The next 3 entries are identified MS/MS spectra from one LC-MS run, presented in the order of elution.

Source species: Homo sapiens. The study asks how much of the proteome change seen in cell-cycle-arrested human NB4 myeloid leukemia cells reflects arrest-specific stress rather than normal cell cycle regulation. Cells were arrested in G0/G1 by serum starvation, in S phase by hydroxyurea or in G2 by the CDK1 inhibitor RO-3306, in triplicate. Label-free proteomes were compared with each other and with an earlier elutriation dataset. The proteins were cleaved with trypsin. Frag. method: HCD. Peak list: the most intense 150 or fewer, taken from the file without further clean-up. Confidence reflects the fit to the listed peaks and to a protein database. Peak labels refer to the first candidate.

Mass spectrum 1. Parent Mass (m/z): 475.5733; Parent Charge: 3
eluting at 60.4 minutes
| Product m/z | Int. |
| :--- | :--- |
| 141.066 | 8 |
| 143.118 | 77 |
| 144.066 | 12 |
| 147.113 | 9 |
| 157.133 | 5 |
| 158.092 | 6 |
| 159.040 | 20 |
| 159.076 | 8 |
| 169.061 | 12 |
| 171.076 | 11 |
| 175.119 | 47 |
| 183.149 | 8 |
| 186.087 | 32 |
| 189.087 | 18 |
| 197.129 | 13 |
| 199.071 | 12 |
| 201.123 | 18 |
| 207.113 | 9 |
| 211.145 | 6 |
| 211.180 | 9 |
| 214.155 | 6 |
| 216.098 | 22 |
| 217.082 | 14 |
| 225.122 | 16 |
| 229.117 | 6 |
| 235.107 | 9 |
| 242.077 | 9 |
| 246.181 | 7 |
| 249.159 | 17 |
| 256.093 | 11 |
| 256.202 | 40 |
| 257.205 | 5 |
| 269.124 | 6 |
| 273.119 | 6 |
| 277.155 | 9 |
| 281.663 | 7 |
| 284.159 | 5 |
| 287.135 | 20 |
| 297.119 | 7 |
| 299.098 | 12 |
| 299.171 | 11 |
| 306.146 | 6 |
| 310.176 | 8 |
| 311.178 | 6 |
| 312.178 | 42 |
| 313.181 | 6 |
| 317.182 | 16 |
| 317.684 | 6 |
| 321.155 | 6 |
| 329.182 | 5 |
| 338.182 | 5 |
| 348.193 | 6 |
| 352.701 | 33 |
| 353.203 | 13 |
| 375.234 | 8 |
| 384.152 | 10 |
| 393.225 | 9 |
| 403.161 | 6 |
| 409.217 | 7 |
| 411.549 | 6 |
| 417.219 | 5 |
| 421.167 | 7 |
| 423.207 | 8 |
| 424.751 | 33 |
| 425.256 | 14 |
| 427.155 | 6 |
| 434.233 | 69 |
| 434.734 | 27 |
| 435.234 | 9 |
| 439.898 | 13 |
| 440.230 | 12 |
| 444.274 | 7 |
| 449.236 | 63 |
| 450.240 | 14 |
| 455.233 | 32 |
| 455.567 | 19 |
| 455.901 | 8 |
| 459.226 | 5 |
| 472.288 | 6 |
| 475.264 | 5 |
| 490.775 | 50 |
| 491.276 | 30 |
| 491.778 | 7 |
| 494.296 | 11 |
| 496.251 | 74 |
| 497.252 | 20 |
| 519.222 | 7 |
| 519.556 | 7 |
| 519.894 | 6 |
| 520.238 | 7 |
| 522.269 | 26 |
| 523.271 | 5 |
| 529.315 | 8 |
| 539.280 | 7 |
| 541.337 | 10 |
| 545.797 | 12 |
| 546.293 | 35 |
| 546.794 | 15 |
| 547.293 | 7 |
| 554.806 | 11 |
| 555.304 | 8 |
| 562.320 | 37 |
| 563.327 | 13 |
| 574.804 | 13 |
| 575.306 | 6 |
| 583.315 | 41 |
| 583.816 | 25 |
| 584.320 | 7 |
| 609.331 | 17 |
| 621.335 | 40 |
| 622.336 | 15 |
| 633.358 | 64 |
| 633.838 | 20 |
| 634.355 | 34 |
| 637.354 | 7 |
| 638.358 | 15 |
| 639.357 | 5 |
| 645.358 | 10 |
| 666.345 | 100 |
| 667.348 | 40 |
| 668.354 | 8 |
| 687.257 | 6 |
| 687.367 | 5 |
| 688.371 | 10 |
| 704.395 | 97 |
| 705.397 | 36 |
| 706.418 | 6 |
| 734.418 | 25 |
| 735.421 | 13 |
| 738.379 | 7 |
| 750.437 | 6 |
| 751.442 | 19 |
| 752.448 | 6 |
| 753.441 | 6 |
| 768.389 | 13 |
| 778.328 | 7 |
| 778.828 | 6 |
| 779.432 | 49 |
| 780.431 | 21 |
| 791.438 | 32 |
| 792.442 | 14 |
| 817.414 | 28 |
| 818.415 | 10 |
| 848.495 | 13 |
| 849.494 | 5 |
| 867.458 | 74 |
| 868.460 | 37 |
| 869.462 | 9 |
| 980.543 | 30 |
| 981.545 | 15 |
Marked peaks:
internal TG-H2O 141.07
y1-NH3 158.09
b1 159.04
internal TG 159.08
y1 175.12
internal GQ 186.09
internal YA-CO 207.11
y3^2 225.12
internal YA 235.11
b2-H2O 242.08
internal LY-CO 249.16
internal TGQ-H2O 269.12
internal LY 277.16
y4^2 281.66
internal TGQ 287.14
b3-H2O 299.10
internal GQL 299.17
internal YAA 306.15
y2 312.18
y2+i 313.18
y5^2 317.18
y5^2+i 317.68
internal LYA 348.19
y6^2 352.70
y6^2+i 353.20
internal AALH 393.23
b4-H2O 427.16
y7^2 434.23
y7^2+i 434.73
y7^2+2i 435.23
y3 449.24
y3+i 450.24
y8^2 490.78
y8^2+i 491.28
y8^2+2i 491.78
y9-NH3^2 546.29
y9-NH3^2+i 546.79
y9-NH3^2+2i 547.29
y9^2 554.81
y9^2+i 555.30
y4 562.32
y4+i 563.33
y10-NH3^2 574.80
y10-NH3^2+i 575.31
y10^2 583.32
y10^2+i 583.82
y10^2+2i 584.32
y5 633.36
y11^2 633.84
y6-NH3 687.37
y6 704.40
y6+i 705.40
y7 867.46
y7+i 868.46
y7+2i 869.46
y8 980.54
y8+i 981.55
Putative IDs:
* [+43.0058]-DTGQLYAALHHR, probability 99%
Mods: carbamylation on the N-terminus; Precursor mass error: +1.7 ppm; Source protein: Ran-binding protein 3 (RANBP3, Q9H6Z4); Taxon: Homo sapiens

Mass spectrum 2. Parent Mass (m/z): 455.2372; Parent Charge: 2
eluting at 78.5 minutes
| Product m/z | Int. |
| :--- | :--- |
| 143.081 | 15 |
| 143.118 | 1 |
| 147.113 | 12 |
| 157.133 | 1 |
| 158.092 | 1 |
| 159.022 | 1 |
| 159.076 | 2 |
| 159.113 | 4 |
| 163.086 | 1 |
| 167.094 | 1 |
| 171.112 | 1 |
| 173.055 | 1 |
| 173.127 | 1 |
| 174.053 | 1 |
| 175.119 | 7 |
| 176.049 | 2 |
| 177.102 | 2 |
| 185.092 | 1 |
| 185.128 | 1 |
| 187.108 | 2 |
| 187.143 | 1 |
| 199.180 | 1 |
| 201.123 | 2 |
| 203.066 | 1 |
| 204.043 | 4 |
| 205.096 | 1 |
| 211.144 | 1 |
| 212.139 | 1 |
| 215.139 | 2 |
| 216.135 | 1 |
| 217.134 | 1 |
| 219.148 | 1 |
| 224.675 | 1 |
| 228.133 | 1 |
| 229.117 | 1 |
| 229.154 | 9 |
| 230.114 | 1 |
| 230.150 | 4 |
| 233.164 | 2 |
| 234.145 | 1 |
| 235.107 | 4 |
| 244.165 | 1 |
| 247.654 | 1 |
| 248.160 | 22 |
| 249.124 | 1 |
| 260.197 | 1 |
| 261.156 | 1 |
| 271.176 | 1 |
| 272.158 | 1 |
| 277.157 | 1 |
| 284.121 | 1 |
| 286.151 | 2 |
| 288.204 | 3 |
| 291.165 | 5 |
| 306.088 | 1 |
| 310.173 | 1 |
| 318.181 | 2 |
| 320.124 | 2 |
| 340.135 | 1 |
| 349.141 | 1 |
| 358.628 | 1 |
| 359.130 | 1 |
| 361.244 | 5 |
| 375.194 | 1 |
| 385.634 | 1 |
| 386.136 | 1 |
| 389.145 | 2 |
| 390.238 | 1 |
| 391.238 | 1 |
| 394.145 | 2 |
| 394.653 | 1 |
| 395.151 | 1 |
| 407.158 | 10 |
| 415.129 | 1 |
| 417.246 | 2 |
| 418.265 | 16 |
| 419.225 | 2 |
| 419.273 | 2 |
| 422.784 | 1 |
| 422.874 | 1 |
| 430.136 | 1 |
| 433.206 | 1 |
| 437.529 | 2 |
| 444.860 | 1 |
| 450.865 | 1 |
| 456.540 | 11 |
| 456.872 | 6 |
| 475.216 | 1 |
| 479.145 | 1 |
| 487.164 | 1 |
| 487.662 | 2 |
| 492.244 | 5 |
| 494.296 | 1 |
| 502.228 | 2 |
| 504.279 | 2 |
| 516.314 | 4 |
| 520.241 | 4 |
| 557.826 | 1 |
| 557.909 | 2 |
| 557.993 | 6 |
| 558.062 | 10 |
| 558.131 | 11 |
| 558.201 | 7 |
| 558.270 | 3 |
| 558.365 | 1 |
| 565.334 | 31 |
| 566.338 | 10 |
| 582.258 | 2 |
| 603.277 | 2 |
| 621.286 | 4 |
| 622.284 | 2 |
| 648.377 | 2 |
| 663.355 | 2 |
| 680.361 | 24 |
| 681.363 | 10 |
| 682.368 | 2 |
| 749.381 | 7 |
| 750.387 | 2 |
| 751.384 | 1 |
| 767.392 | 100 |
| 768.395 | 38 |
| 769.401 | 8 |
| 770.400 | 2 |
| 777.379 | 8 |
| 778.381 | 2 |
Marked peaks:
b1 143.08
internal GL-CO 143.12
y1 147.11
internal GL 171.11
internal FG-CO 177.10
internal LT-CO 187.14
y4-NH3^2 201.12
internal SD 203.07
internal FG 205.10
internal LT 215.14
b2 230.11
y2-H2O 230.15
y2 248.16
internal GLT 272.16
internal FGL 318.18
internal DFG 320.12
y3 361.24
y7-H2O^2 375.19
internal SDFG 407.16
y4 418.27
internal FGLT 419.23
internal DFGL 433.21
y5 565.33
y5+i 566.34
y6 680.36
y6+i 681.36
y6+2i 682.37
y7-H2O 749.38
y7-H2O+i 750.39
y7-H2O+2i 751.38
y7 767.39
y7+i 768.40
y7+2i 769.40
y7+3i 770.40
Putative IDs:
* [+43.0058]-VSDFGLTK, probability 99%
Mods: carbamylation on the N-terminus; Precursor mass error: -0.5 ppm; Source protein: Tyrosine-protein kinase CSK (CSK, P41240); Taxon: Homo sapiens

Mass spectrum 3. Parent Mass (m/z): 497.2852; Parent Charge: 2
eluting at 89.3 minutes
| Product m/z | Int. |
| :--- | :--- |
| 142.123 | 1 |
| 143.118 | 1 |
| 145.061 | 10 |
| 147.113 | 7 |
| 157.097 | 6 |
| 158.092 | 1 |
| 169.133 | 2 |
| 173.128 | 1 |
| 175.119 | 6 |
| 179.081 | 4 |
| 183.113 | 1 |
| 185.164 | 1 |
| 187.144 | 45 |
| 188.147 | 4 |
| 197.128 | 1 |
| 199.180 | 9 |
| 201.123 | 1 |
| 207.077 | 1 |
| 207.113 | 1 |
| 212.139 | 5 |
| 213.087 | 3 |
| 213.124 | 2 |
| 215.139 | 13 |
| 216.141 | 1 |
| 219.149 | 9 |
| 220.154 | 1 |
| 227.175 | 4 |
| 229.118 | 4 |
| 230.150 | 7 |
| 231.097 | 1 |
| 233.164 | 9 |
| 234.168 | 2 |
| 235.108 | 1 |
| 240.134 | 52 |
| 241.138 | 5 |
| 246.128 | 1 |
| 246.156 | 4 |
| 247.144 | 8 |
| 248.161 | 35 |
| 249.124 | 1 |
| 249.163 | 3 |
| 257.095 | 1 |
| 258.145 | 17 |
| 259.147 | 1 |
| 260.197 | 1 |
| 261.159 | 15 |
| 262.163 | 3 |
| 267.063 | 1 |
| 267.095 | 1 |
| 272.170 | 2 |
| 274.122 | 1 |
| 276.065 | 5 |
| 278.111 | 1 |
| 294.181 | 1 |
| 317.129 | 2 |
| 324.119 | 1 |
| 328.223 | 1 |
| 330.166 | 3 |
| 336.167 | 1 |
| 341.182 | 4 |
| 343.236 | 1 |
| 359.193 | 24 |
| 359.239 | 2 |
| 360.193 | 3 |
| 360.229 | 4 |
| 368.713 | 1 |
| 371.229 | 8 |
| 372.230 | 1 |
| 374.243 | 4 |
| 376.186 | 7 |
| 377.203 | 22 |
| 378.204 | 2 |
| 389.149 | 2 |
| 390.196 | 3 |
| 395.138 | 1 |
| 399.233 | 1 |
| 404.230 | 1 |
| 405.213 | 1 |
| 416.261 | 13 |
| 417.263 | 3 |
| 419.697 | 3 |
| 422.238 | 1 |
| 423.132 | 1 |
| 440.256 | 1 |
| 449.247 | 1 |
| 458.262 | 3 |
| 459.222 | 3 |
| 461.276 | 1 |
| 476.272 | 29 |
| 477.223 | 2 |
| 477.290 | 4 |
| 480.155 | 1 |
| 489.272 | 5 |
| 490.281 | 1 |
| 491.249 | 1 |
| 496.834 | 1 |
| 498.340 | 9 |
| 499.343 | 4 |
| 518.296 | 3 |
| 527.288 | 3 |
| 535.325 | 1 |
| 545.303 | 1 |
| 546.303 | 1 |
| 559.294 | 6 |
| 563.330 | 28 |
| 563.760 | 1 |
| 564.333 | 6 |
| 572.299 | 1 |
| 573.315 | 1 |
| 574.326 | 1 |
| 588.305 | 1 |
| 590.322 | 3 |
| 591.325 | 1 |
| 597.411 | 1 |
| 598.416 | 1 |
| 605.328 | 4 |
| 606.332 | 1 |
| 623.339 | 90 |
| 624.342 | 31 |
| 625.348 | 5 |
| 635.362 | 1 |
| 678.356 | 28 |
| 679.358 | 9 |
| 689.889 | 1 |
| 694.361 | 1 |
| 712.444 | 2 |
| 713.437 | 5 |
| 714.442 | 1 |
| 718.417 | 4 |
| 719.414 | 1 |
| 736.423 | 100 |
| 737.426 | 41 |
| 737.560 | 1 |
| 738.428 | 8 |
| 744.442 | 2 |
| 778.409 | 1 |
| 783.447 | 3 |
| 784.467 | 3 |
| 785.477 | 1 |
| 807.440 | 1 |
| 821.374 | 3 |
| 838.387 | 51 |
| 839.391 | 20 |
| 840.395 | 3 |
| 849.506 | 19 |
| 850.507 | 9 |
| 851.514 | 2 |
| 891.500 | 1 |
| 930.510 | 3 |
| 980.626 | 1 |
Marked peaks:
b1 145.06
y1 147.11
internal II-CO 199.18
internal VE-CO 201.12
internal ET-H2O 213.09
internal FV-CO 219.15
internal FV-CO+i 220.15
internal II 227.18
internal VE 229.12
a2 230.15
internal ET 231.10
internal IF-CO 233.16
internal IF-CO+i 234.17
b2-H2O 240.13
b2-H2O+i 241.14
internal FV 247.14
y2 248.16
y2+i 249.16
b2 258.15
b2+i 259.15
internal IF 261.16
internal IF+i 262.16
internal VET 330.17
a3 343.24
y3-H2O 359.19
y3-H2O+i 360.19
internal IFV 360.23
y6^2 368.71
b3 371.23
b3+i 372.23
internal IIF 374.24
internal FVE 376.19
y3 377.20
y3+i 378.20
y4-H2O 458.26
y4 476.27
internal IFVE 489.27
b4 518.30
y5-H2O 605.33
y5-H2O+i 606.33
y5 623.34
y5+i 624.34
y5+2i 625.35
y6-H2O 718.42
y6 736.42
y6+i 737.43
y6+2i 738.43
y7 849.51
y7+i 850.51
y7+2i 851.51
Putative IDs:
* [+43.0058]-TIIFVETK, probability 99%
Mods: carbamylation on the N-terminus; Precursor mass error: +1.6 ppm; Source protein: Probable ATP-dependent RNA helicase DDX17 (DDX17, Q92841); Taxon: Homo sapiens